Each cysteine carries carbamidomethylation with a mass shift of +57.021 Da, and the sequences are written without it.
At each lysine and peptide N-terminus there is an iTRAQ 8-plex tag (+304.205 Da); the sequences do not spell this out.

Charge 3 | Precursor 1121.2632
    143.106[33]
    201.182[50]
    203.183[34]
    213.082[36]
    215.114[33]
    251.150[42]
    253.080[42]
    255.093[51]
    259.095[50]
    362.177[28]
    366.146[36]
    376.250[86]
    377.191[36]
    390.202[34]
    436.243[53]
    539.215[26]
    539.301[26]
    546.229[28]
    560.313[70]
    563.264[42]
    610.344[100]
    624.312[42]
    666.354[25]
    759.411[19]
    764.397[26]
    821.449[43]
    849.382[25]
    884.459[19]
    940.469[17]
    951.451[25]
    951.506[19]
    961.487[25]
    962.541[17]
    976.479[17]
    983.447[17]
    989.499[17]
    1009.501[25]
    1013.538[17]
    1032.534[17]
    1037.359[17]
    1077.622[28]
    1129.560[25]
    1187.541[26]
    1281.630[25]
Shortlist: {"AYAPGGPAYQPVVEAFGTDILHQDGTINR": "tentative, 60%"}
Neutral mass: 3360.768 Da
Interpreted peaks:
- b1, 376.250
- y5, 560.313
- b3, 610.344
- b6, 821.449
- y8, 940.469
- y19-H2O++, 1032.534
- y11, 1281.630

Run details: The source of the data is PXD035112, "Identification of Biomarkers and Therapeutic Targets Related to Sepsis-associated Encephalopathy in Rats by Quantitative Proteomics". Derived from Rattus norvegicus. Experimental condition: strain: Sprague-Dawley; material: whole brain tissue; time: 24 h after surgery; mixed groups: cecal ligation and puncture sepsis and sham surgery. Enzyme used for proteolysis: trypsin. Acquisition was done on TripleTOF 5600.